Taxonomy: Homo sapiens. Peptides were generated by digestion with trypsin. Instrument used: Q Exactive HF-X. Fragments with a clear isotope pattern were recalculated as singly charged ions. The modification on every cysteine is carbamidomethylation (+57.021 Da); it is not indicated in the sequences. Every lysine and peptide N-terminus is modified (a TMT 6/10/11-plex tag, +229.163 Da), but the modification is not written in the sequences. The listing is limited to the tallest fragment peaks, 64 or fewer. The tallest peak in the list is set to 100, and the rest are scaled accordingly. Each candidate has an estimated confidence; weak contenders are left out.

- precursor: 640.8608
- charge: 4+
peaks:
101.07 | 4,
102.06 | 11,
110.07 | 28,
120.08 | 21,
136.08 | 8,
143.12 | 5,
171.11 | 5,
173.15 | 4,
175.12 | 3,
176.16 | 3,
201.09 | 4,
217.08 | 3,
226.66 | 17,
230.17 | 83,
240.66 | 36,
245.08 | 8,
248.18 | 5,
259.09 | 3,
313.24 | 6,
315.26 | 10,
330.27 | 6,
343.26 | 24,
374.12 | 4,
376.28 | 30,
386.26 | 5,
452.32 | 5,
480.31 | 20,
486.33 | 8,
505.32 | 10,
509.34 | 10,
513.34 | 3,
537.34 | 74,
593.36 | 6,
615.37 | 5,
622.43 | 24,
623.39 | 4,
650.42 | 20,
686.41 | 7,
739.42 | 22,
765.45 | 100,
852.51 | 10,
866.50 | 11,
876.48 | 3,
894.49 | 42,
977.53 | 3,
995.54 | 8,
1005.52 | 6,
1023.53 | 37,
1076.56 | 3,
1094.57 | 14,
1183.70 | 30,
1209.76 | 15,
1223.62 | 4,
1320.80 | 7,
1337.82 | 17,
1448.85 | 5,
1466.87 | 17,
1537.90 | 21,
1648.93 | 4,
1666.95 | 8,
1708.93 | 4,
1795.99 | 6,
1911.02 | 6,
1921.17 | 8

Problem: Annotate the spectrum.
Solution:
376.28 y1
505.32 y2
739.42 y4
852.51 y5
1209.76 y6
1337.82 y7
1466.87 y8
1537.90 y9
1666.95 y10
1795.99 y11
1911.02 y12
343.26 b1
480.31 b2
240.66 b2^2
537.34 b3
650.42 b4
765.45 b5
894.49 b6
1023.53 b7
1094.57 b8
1223.62 b9
1708.93 b11
1320.80 y7-17
1448.85 y8-18
1648.93 y10-18
876.48 b6-18
1005.52 b7-18
1076.56 b8-18
315.26 a1
452.32 a2
509.34 a3
622.43 a4
866.50 a6
995.54 a7
143.12 internal GL-28
171.11 internal GL
201.09 internal EA
217.08 internal SE
245.08 internal DE
259.09 internal EE
374.12 internal DEE
486.33 internal QK
615.37 internal EQK
686.41 internal AEQK
101.07 imm Q
102.06 imm E
110.07 imm H
120.08 imm F
230.17 cleaved tag

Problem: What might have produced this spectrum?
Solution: LHGLDEEAEQKLFSEK
Match confidence: high

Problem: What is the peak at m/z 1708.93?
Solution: The ion b11 gives the peak at m/z 1708.93; it corresponds to the first 11 residues (LHGLDEEAEQK), charge 1+.